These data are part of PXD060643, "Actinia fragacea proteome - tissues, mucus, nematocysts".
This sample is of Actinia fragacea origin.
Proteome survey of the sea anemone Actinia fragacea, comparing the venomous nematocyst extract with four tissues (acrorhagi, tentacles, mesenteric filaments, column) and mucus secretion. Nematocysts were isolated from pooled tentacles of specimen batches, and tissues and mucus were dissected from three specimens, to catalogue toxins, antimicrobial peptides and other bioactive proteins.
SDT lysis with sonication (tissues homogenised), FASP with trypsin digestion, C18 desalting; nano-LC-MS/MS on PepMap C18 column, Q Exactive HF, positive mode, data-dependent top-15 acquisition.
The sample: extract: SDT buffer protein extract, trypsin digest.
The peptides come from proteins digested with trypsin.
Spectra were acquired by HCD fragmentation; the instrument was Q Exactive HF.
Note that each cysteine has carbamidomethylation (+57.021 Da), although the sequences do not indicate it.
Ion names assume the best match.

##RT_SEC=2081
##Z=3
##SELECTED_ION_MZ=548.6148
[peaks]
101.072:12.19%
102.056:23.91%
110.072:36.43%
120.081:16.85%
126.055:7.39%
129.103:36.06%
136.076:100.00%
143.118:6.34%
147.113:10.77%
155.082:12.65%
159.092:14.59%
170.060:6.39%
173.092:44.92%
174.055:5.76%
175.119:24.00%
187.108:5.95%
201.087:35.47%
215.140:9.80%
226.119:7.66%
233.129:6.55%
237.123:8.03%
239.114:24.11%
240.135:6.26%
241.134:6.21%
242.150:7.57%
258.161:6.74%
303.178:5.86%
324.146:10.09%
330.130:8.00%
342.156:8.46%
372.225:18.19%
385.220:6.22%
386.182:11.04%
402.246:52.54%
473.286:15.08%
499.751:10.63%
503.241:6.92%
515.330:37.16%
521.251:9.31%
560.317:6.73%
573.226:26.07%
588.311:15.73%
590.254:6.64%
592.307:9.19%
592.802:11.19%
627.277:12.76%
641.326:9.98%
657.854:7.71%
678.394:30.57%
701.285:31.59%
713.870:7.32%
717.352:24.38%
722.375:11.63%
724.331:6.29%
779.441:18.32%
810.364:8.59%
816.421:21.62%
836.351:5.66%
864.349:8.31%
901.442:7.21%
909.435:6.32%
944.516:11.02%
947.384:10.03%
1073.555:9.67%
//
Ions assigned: y1 +R 175.119 | y2 +Q 303.178 | y3 +V 402.246 | y4 +A 473.286 | y5 +D 588.311 | y6 +E 717.352 | y7 +V 816.421 | y8 +K 944.516 | y9 +E 1073.555 | y11++ +LQ 657.854 | y12++ +E 722.375 | b2 +AE 201.087 | b3 +E 330.130 | y3-NH3 385.220 | y10-H2O++ 592.307 | y10-NH3++ 592.802 | a2 173.092 | immonium Q 101.072 | immonium E 102.056
Sequences that fit: {"AEELQEKVEDAVQR": "99%"}
Modified residues: none
Theoretical neutral mass: 1642.8162 Da
Precursor error: +3.9 ppm
Explained intensity: 35%
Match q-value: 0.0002
Precursor neutral mass: 1642.823 Da